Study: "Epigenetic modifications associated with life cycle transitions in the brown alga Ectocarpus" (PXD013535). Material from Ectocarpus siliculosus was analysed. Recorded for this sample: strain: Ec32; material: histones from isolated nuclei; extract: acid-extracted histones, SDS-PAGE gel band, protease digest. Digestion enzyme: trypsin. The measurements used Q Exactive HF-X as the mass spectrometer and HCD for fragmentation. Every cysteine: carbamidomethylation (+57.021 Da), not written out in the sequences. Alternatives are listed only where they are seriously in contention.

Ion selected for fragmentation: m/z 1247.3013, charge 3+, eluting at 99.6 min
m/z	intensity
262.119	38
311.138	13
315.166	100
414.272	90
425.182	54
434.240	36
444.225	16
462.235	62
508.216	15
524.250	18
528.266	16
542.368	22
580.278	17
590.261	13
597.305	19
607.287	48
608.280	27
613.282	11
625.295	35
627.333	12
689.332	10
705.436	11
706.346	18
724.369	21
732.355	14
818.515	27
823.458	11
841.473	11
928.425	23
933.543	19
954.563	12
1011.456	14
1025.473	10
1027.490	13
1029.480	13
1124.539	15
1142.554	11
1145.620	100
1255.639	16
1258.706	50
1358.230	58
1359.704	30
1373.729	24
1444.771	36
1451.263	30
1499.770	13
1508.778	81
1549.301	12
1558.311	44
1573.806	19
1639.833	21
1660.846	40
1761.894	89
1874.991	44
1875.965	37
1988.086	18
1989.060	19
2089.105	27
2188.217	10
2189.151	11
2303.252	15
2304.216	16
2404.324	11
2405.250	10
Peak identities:
ion	m/z
y4	414.27
y5 +K	542.37
y6 +Y	705.44
y7 +L	818.52
y8 +D	933.54
y10 +PD	1145.62
y11 +L	1258.71
y12 +D	1373.73
y13 +A	1444.77
y14 +E	1573.81
y15 +S	1660.85
y16 +T	1761.89
y17 +I	1874.99
y18 +L	1988.09
y19 +T	2089.11
y25(2+)	1358.23
y27(2+) +GE	1451.26
y28(2+) +N[Deamidated]	1508.78
y29(2+) +V	1558.31
y30(2+) +Y	1639.83
b3 +TVN	315.17
b4 +F	462.24
b5 +Y	625.30
b6 +V	724.37
b9 +N[Deamidated]GE	1025.47
y28-H2O(2+)	1499.77
y29-H2O(2+)	1549.30
b4-H2O	444.23
b5-H2O	607.29
b5-NH3	608.28
a4	434.24
a5	597.31
int(NF)	262.12
int(FY)	311.14
int(NFY)	425.18
int(VNFY)	524.25
int(PTLTD)	528.27
int(PTLTDV)	627.33
int(PDDLYK)	732.36
Best match: TVNFYVN[Deamidated]GEPTLTDVTLITSEADLPDDLYKPGLK
Est. probability: 98%
Modifications: deamidation on N7; Molecular formula: C169H263N37O58; Monoisotopic mass: 3738.8768 Da; Precursor error: +1.4 ppm; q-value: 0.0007; Species: Ectocarpus siliculosus; Observed mass: 3738.882 Da; Residues whose order the peaks leave open: T1-N3, G8-E9, P10-V15, P25-D26, P31-K34